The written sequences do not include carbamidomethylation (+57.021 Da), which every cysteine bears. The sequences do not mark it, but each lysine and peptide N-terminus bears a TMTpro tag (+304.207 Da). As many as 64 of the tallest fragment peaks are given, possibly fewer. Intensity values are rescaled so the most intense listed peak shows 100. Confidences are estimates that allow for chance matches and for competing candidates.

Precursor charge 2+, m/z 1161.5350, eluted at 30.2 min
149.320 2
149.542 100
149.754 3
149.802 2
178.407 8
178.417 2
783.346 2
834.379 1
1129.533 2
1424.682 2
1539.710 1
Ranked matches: {"TDM[+15.9949]DN[+0.9840]QIVVSDYAQMDR": "tentative"}
Observed mass: 2321.055 Da
Interpreted peaks: 1129.533: parent-CH4SO 2+ | 1424.682: b10 | 783.346: b4 | 1539.710: b11 | 834.379: b5-CH4SO

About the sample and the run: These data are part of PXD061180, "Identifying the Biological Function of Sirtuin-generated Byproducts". Organism of origin: Homo sapiens. Digestion protease: trypsin. The fragmentation method was HCD, and the measurements were made on Orbitrap Fusion Lumos.